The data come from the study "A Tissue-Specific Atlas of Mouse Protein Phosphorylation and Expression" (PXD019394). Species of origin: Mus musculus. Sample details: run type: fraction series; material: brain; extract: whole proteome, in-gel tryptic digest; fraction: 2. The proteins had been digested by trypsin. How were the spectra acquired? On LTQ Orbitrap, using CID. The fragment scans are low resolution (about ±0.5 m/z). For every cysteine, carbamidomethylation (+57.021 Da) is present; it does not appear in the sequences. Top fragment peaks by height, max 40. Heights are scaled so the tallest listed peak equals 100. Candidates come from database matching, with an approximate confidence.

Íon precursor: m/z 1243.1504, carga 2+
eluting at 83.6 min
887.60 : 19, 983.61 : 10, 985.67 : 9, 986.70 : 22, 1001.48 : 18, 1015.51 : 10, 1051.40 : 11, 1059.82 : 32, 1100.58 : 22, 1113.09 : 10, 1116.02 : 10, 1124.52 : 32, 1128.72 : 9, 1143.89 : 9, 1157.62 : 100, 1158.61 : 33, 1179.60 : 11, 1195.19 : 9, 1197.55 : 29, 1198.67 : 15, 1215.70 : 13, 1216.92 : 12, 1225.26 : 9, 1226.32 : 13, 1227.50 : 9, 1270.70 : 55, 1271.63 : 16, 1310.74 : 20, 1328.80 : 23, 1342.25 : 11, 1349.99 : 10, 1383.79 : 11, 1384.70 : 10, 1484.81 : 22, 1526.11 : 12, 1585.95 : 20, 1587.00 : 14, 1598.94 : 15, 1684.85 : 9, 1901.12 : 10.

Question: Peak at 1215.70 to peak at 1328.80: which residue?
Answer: Observed 113.10, residue mass 113.08, matched to leucine or isoleucine (L/I).

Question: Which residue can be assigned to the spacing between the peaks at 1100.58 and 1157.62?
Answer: The residue matching the gap of 57.04 is glycine (G), residue mass 57.02.

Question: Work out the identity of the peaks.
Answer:
mz,ion
887.60,y8
986.70,y9 +V
1100.58,y10 +N
1157.62,y11 +G
1270.70,y12 +L
1383.79,y13 +L
1484.81,y14 +T
1585.95,y15 +T
1684.85,y16 +V
1901.12,y18 +SE
1001.48,b10
1215.70,b12 +TL
1328.80,b13 +L
1598.94,b16 +GNV
1059.82,b21^2
1124.52,b22^2 +E
983.61,b10-H2O
1310.74,b13-H2O
1158.61,y11 13C
1271.63,y12 13C
1384.70,y13 13C
1587.00,y15 13C

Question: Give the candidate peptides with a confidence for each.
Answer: VADVSISEVTTLLGNVHSPVVEGY, secure, 99%